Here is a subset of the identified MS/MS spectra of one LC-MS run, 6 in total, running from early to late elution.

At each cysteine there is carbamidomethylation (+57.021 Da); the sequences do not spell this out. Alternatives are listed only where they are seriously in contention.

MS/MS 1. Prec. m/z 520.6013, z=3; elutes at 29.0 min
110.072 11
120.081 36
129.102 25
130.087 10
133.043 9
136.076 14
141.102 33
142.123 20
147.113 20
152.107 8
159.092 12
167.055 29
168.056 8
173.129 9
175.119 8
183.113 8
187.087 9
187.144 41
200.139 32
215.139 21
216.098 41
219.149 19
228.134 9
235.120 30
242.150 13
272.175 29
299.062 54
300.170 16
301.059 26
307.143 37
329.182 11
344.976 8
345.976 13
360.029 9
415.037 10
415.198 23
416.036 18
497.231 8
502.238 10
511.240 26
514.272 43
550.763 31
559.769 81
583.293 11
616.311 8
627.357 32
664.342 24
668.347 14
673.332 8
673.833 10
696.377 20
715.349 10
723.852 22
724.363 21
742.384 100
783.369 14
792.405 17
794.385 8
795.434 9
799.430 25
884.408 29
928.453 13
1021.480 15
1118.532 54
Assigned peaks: y1 147.11 | y2 307.14 | y5 668.35 | y6 783.37 | y8 1021.48 | y8++ 511.24 | y9 1118.53 | y9++ 559.77 | y10++ 616.31 | y11++ 673.33 | y12++ 723.85 | b2 215.14 | b3 329.18 | y1-H2O 129.10 | y1-NH3 130.09 | y8-H2O++ 502.24 | y9-H2O++ 550.76 | y12-NH3++ 715.35 | a2 187.14 | immonium H 110.07 | immonium F 120.08 | immonium C(cam) 133.04 | y11++ isotope 673.83
Proposed peptides:
* LTNLPHTDFTLCK	99%

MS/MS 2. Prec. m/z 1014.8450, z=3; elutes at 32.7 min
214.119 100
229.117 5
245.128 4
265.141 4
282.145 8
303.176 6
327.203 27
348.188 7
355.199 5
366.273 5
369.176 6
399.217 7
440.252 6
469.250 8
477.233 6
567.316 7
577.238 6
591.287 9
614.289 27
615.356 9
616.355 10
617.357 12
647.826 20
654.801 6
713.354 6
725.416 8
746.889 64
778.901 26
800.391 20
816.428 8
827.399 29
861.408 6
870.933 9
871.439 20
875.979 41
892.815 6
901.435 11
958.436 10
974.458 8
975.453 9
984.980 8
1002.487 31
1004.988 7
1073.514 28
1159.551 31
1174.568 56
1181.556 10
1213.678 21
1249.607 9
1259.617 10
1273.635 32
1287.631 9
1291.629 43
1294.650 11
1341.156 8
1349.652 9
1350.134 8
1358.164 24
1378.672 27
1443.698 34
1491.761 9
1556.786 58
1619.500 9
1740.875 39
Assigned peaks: y3 348.19 | y4 477.23 | y5 614.29 | y6 713.35 | y7 800.39 | y8 901.44 | y9 1002.49 | y10 1073.51 | y11 1174.57 | y12 1273.64 | y15 1556.79 | y15++ 778.90 | y17 1740.88 | y17++ 870.93 | y19++ 984.98 | y26++ 1358.16 | b2 214.12 | b3 327.20 | b7 725.42 | y26-NH3++ 1349.65 | int(PSP) 282.15 | int(PSPS) 369.18 | int(PSPSVV) 567.32 | y17++ isotope 871.44
Proposed peptides:
* VNLPTTVSNFNNPSPSVVTATTSVHESNK as its M+1 isotope	90%

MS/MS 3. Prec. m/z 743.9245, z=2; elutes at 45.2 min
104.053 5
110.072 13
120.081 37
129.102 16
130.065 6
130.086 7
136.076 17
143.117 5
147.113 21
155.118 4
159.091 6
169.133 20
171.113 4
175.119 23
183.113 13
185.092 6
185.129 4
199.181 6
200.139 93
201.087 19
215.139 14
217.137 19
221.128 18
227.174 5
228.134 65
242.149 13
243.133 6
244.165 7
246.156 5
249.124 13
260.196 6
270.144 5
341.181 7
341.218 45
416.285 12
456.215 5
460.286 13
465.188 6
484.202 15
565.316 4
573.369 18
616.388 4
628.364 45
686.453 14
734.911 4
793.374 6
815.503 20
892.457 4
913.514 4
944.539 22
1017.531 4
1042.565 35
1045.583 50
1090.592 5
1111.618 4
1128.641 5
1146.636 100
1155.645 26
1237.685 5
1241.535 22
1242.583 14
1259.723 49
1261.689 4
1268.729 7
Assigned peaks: y1 175.12 | y2 246.16 | y4 460.29 | y5 573.37 | y6 686.45 | y7 815.50 | y8 944.54 | y9 1045.58 | y10 1146.64 | y11 1259.72 | b2 228.13 | b3 341.22 | a2 200.14 | int(LA) 185.13 | int(LL-CO) 199.18 | int(LT) 215.14 | int(LL) 227.17 | int(EI) 243.13
Proposed peptides:
* NLLTTEEILTLAR	99%

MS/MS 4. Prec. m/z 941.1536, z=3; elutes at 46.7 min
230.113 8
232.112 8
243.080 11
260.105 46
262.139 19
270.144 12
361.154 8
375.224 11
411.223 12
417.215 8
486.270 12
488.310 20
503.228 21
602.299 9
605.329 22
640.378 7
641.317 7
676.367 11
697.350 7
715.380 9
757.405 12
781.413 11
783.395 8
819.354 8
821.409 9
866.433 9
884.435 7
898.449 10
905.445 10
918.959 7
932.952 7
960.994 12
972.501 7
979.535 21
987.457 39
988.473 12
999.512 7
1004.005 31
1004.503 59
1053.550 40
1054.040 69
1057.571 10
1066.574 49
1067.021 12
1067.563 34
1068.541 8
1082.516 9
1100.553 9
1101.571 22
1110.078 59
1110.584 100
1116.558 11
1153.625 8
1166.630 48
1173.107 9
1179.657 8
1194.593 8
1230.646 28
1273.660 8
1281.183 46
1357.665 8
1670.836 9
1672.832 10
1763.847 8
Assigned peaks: y2 262.14 | y3 375.22 | y4 488.31 | y8 979.54 | y9 1066.57 | y10 1179.66 | y15 1763.85 | y17++ 1004.01 | y18++ 1053.55 | y19++ 1110.08 | y20++ 1166.63 | y21++ 1230.65 | y22++ 1281.18 | b2 260.11 | b3 361.15 | b5 602.30 | b6 715.38 | b9 1057.57 | b14++ 821.41 | y19-NH3++ 1101.57 | a2 232.11 | int(TQ) 230.11 | int(CTQL) 503.23 | y17++ isotope 1004.50 | y19++ isotope 1110.58
Proposed peptides:
* VCTQLLVSRPDEENISSYLQLIDK as its M+1 isotope	90%

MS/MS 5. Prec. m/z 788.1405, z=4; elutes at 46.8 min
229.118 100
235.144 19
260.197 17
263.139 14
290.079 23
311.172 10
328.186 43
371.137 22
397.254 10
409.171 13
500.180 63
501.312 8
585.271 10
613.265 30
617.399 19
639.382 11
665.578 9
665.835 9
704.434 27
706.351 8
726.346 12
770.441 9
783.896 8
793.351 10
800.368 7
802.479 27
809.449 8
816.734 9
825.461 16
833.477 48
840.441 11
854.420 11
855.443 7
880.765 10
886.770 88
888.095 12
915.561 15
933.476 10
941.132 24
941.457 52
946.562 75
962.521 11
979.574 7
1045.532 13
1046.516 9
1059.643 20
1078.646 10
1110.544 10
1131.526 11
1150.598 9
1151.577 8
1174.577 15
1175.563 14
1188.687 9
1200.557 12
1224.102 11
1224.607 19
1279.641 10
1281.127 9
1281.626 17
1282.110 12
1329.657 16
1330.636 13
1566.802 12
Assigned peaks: y2 260.20 | y3 397.25 | y5 639.38 | y6 825.46 | y7 962.52 | y9 1150.60 | y10 1279.64 | y13 1566.80 | y13++ 783.90 | y14++ 840.44 | y15++ 933.48 | y17++ 1045.53 | y19++ 1174.58 | y20++ 1224.10 | y21++ 1281.13 | y21+++ 854.42 | y22++ 1329.66 | y22+++ 886.77 | y23+++ 941.13 | b2 229.12 | b3 328.19 | int(PNV) 311.17 | y20++ isotope 1224.61 | y21++ isotope 1281.63
Proposed peptides:
* DIVYPNVEESHWLSSLESTHWLEHIK as its M+1 isotope	90%

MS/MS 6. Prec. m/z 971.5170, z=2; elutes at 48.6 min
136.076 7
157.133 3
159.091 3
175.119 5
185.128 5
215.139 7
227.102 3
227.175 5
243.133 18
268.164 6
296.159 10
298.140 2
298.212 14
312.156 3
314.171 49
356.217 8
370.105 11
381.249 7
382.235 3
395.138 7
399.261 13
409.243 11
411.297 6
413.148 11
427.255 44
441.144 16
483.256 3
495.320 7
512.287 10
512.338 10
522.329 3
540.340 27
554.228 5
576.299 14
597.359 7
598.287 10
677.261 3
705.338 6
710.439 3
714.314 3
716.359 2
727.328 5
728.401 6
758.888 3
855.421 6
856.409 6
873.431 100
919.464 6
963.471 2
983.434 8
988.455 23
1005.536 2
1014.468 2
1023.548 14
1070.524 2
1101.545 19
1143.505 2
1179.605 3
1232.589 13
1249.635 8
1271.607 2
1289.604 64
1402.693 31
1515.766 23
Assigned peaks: y5 576.30 | y6 705.34 | y8 873.43 | y9 988.46 | y10 1101.55 | y11 1232.59 | y12 1289.60 | y13 1402.69 | y14 1515.77 | b2 243.13 | b3 314.17 | b4 427.26 | b5 540.34 | b7 710.44 | y8-H2O 855.42 | y8-NH3 856.41 | y12-H2O 1271.61 | b3-H2O 296.16 | b4-H2O 409.24 | b5-H2O 522.33 | a2 215.14 | a4 399.26 | int(LA-CO) 157.13 | int(LA) 185.13 | int(IL) 227.18 | int(PAE) 298.14 | int(LAI) 298.21 | int(LAIL) 411.30
Proposed peptides:
* ELAILLGMLDPAEKDEKG	99%

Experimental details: The analysed material came from Homo sapiens. Recorded for this sample: run type: fraction series; strain: Hep3B; material: cells; health: hepatocellular carcinoma; method: Q Exactive, data-dependent LC-MS/MS; fraction: fraction 11. Fragmentation method: HCD.